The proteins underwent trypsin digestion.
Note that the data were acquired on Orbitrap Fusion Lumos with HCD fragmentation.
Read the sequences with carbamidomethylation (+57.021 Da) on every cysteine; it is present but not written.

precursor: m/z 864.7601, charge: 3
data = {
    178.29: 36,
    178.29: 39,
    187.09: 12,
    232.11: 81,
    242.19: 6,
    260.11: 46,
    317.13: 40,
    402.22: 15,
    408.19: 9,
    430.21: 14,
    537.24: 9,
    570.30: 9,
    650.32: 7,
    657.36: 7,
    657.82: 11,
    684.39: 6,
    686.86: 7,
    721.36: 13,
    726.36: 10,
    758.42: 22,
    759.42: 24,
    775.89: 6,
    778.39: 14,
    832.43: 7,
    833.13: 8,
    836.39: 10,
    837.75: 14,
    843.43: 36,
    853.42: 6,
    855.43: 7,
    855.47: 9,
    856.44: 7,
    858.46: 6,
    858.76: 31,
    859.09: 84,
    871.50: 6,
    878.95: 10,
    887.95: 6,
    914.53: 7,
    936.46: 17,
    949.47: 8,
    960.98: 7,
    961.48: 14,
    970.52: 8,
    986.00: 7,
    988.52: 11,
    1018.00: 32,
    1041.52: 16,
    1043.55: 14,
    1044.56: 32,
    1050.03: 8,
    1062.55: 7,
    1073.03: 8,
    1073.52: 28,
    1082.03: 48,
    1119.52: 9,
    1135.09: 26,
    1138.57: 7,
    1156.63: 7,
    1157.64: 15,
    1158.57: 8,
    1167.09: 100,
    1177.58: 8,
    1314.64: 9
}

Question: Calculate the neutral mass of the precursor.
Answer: 2591.258 Da [(m/z − 1.00728) × 3].

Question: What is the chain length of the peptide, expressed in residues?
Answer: 22 residues.

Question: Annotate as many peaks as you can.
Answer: 408.19 y3; 537.24 y4; 650.32 y5; 721.36 y6; 836.39 y7; 949.47 y8; 1062.55 y9; 1177.58 y10; 1314.64 y11; 657.82 y11^2; 726.36 y12^2; 775.89 y13^2; 832.43 y14^2; 960.98 y16^2; 1018.00 y17^2; 1082.03 y18^2; 1138.57 y19^2; 1167.09 y20^2; 778.39 y20^3; 260.11 b2; 317.13 b3; 430.21 b4; 878.95 b15^2; 936.46 b16^2; 657.36 y6-CH4SO; 887.95 y15-NH3^2; 986.00 y17-CH4SO^2; 1050.03 y18-CH4SO^2; 1073.03 y18-H2O^2; 1073.52 y18-NH3^2; 1135.09 y20-CH4SO^2; 1158.57 y20-NH3^2; 232.11 a2; 402.22 a4; 843.43 prec-CH4SO^3; 858.76 prec-H2O^3; 859.09 prec-NH3^3; 961.48 y16^2+i

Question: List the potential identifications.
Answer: CVGIQNEQLVHHDIIDAIENM(ox)K
Match probability: 99%